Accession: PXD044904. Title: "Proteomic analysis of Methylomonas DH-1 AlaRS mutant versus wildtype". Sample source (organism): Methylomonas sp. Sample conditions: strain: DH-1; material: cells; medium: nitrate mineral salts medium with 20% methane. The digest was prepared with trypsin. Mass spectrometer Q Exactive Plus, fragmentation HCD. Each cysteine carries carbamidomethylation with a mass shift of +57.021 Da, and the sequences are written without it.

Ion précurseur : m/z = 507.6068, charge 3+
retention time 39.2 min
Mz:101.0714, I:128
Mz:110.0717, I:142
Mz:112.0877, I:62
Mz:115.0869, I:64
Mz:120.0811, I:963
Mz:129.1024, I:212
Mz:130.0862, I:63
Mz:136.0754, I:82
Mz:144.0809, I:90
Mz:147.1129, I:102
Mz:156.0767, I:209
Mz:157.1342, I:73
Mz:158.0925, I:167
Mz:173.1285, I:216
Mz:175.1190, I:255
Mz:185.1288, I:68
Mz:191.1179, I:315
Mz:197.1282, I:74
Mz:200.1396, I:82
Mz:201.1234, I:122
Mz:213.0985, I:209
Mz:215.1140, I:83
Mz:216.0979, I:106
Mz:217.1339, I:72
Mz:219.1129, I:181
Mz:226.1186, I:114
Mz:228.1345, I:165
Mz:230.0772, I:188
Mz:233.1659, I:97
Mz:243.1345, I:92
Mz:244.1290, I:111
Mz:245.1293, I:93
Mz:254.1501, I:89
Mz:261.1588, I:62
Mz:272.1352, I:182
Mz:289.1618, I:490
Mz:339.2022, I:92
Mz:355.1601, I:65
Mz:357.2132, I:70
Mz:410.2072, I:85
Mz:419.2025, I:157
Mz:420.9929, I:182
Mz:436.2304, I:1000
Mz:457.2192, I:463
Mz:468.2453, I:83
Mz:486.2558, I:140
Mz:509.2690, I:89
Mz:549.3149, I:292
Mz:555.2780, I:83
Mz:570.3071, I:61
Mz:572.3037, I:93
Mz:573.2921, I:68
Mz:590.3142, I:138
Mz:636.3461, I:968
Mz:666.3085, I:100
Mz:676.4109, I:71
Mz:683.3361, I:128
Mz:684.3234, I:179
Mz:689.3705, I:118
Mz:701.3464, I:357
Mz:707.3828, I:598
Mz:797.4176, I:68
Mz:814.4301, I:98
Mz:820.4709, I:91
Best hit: DKLESQIASLFGGR
Estimated confidence: confident
Alternative assignments: none found
PTMs: none
Chemical formula: C66H109N19O22
Calculated monoisotopic mass: 1519.7995 Da
Error: -0.6 ppm
Explained intensity: 67%
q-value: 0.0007
Measured neutral mass: 1519.799 Da
Stretches of unproven order: D1-K2
Peak labels:
Mz:101.0714, I:128, ann:Q immonium
Mz:110.0717, I:142, ann:?
Mz:112.0877, I:62, ann:R-NH3 immonium
Mz:115.0869, I:64, ann:?
Mz:120.0811, I:963, ann:F immonium
Mz:129.1024, I:212, ann:?
Mz:130.0862, I:63, ann:?
Mz:136.0754, I:82, ann:?
Mz:144.0809, I:90, ann:?
Mz:147.1129, I:102, ann:?
Mz:156.0767, I:209, ann:?
Mz:157.1342, I:73, ann:IA-CO internal
Mz:158.0925, I:167, ann:y1-NH3
Mz:173.1285, I:216, ann:SL-CO internal
Mz:175.1190, I:255, ann:y1
Mz:185.1288, I:68, ann:IA internal
Mz:191.1179, I:315, ann:?
Mz:197.1282, I:74, ann:?
Mz:200.1396, I:82, ann:?
Mz:201.1234, I:122, ann:SL internal
Mz:213.0985, I:209, ann:?
Mz:215.1140, I:83, ann:y2-NH3
Mz:216.0979, I:106, ann:SQ internal
Mz:217.1339, I:72, ann:?
Mz:219.1129, I:181, ann:?
Mz:226.1186, I:114, ann:b2-H2O
Mz:228.1345, I:165, ann:?
Mz:230.0772, I:188, ann:?
Mz:233.1659, I:97, ann:LF-CO internal
Mz:243.1345, I:92, ann:LE internal
Mz:244.1290, I:111, ann:b2
Mz:245.1293, I:93, ann:?
Mz:254.1501, I:89, ann:?
Mz:261.1588, I:62, ann:LF internal
Mz:272.1352, I:182, ann:y3-NH3
Mz:289.1618, I:490, ann:y3
Mz:339.2022, I:92, ann:b3-H2O
Mz:355.1601, I:65, ann:?
Mz:357.2132, I:70, ann:b3
Mz:410.2072, I:85, ann:?
Mz:419.2025, I:157, ann:y4-NH3
Mz:420.9929, I:182, ann:?
Mz:436.2304, I:1000, ann:y4
Mz:457.2192, I:463, ann:?
Mz:468.2453, I:83, ann:b4-H2O
Mz:486.2558, I:140, ann:b4
Mz:509.2690, I:89, ann:?
Mz:549.3149, I:292, ann:y5
Mz:555.2780, I:83, ann:b5-H2O
Mz:570.3071, I:61, ann:?
Mz:572.3037, I:93, ann:?
Mz:573.2921, I:68, ann:b5
Mz:590.3142, I:138, ann:?
Mz:636.3461, I:968, ann:y6
Mz:666.3085, I:100, ann:?
Mz:676.4109, I:71, ann:?
Mz:683.3361, I:128, ann:b6-H2O
Mz:684.3234, I:179, ann:b6-NH3
Mz:689.3705, I:118, ann:y7-H2O
Mz:701.3464, I:357, ann:b6
Mz:707.3828, I:598, ann:y7
Mz:797.4176, I:68, ann:?
Mz:814.4301, I:98, ann:b7
Mz:820.4709, I:91, ann:y8